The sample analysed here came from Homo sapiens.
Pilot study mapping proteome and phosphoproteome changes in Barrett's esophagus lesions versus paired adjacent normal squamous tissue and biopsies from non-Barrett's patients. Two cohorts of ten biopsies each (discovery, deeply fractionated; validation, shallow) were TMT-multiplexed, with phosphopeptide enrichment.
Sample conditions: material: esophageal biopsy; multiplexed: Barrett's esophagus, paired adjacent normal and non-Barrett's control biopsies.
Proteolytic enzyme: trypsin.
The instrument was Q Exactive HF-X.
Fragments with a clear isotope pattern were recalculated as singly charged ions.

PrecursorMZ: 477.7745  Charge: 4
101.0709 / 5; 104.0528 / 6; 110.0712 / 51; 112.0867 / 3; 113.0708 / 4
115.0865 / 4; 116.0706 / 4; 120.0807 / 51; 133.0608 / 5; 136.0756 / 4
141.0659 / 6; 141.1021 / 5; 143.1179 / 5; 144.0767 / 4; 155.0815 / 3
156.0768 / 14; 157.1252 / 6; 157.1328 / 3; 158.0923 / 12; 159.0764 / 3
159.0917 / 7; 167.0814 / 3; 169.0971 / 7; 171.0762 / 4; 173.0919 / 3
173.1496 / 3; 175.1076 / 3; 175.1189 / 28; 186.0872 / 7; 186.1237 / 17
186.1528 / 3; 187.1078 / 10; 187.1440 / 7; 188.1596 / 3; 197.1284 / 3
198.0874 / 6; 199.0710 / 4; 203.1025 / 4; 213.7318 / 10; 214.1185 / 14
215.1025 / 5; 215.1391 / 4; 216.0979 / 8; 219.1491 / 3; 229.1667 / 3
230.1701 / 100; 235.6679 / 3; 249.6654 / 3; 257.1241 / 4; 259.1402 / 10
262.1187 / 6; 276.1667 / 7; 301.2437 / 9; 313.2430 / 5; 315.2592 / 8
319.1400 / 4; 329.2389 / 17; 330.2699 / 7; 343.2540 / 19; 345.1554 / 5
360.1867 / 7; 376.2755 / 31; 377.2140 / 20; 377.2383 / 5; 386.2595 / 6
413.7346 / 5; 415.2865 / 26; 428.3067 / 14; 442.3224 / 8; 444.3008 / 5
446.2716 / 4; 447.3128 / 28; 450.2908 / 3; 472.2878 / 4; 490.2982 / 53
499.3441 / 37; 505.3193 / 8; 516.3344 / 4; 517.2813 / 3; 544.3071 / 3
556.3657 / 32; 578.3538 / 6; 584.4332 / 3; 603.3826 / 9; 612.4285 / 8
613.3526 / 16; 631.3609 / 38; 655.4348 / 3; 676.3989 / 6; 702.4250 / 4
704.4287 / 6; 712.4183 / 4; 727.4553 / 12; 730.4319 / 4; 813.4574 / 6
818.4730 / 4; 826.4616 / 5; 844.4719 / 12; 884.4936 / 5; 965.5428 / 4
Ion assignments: 112.09 Imm-R-NH3, 120.08 Imm-F, 158.09 y_1-NH3, 175.12 y_1, 230.17 tag ion, 249.67 b_3-H2O(2+), 259.14 y_2-NH3, 276.17 y_2, 330.27 a_1, 360.19 y_3-NH3, 377.21 y_3, 413.73 b_6-H2O(2+), 415.29 b_2, 472.29 y_4-H2O, 490.30 y_4, 516.33 b_3, 603.38 y_5, 613.35 b_4-H2O, 631.36 b_4, 704.43 y_6, 712.42 b_5-H2O, 730.43 b_5, 818.47 y_7, 826.46 b_6-H2O, 844.47 b_6, 965.54 y_8
Proposed peptide: K(tmt)GTDVNVFNTILTTR (0.98)
Monoisotopic mass: 1907.0679 Da
Precursor mass error: +0.5 ppm
Matched intensity: 43%
Cleavages seen: 13 of 14
Source protein: Annexin A1 (ANXA1, P04083)
Protein positions: 214-228